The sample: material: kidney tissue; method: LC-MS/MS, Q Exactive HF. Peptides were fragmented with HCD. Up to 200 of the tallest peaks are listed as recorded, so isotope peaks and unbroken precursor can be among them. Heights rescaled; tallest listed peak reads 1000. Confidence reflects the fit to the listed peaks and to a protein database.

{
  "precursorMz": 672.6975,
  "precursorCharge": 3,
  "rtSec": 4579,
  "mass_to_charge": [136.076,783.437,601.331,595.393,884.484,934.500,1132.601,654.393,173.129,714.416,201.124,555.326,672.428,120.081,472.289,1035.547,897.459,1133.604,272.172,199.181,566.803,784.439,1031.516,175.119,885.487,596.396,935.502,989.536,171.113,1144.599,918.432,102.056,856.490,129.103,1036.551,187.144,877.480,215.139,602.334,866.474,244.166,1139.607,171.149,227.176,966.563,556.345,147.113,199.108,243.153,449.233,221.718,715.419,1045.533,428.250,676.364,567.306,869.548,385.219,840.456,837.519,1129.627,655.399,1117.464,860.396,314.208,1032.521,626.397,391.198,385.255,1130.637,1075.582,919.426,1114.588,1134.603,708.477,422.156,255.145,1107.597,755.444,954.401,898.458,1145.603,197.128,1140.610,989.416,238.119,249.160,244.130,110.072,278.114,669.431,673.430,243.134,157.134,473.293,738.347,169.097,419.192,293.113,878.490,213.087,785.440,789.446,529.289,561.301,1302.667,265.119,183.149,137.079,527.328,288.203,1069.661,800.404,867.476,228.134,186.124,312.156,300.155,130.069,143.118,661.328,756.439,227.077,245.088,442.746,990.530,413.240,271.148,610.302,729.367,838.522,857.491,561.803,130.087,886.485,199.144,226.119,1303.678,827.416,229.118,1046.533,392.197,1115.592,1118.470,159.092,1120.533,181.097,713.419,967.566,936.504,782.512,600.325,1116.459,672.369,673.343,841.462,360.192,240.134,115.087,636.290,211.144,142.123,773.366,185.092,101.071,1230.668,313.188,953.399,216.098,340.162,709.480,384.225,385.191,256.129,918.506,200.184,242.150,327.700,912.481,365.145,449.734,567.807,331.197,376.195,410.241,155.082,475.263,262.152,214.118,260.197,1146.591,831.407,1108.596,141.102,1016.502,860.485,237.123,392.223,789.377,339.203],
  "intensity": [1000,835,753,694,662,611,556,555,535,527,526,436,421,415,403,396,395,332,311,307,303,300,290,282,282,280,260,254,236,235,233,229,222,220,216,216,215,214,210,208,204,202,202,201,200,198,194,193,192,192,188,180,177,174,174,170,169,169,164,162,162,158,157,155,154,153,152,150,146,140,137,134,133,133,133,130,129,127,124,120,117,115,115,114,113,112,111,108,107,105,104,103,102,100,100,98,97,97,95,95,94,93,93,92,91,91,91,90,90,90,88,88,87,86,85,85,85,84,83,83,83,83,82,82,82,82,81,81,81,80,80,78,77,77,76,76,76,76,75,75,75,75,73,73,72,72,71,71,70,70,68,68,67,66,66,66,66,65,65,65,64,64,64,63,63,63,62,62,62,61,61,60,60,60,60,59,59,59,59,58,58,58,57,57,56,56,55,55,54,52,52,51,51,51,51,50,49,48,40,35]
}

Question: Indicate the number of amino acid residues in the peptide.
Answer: The peptide has 18 residues.

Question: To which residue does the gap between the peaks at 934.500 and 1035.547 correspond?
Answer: The match is threonine (T): gap 101.047, residue mass 101.048.

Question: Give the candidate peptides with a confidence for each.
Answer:
1) RLDGLVETPTGYIESLPR (confident)

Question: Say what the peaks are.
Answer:
102.056 imm(E)
136.076 imm(Y)
137.079 imm(Y) isotope
143.118 internal GL-CO
171.113 internal GL
173.129 internal SL-CO
175.119 y(1)
181.097 internal TP-H2O
183.149 internal LP-CO
199.108 internal TP
201.124 internal SL
211.144 internal LP
215.139 internal IE-CO
228.134 y(4)-NH3²⁺
229.118 internal LD
238.119 internal PTG-H2O
243.134 internal IE
255.145 y(2)-NH3
256.129 internal PTG
272.172 y(2)
300.155 internal TPT
327.700 b(6)²⁺
385.219 b(3)
385.255 y(3)
392.223 b(7)²⁺
419.192 internal PTGY
442.746 b(8)²⁺
472.289 y(4)
473.293 y(4) isotope
527.328 a(5)
555.326 b(5)
561.301 b(11)-H2O²⁺
561.803 b(11)-H2O²⁺ isotope
566.803 y(10)²⁺
567.306 y(10)²⁺ isotope
567.807 y(10)²⁺ 2nd isotope
601.331 y(5)
602.334 y(5) isotope
626.397 a(6)
654.393 b(6)
655.399 b(6) isotope
714.416 y(6)
715.419 y(6) isotope
755.444 a(7)
783.437 b(7)
784.439 b(7) isotope
785.440 b(7) 2nd isotope
856.490 a(8)
857.491 a(8) isotope
866.474 b(8)-H2O
867.476 b(8)-H2O isotope
877.480 y(7)
878.490 y(7) isotope
884.484 b(8)
885.487 b(8) isotope
886.485 b(8) 2nd isotope
912.481 b(17)-H2O²⁺
934.500 y(8)
935.502 y(8) isotope
936.504 y(8) 2nd isotope
1035.547 y(9)
1036.551 y(9) isotope
1114.588 y(10)-H2O
1115.592 y(10)-H2O isotope
1132.601 y(10)
1133.604 y(10) isotope
1134.603 y(10) 2nd isotope
1139.607 b(11)
1140.610 b(11) isotope
1302.667 b(12)
1303.678 b(12) isotope
Likely co-fragmented peptide: QLAALGQTEPLPAEAPWAR, 3+, precursor 673.69. Ions: b(2) 242.150, b(3) 313.188, b(4) 384.225, y(4) 529.289, y(5) 600.325, y(6) 729.367, y(7) 800.404, y(8) 897.459, y(10) 1107.597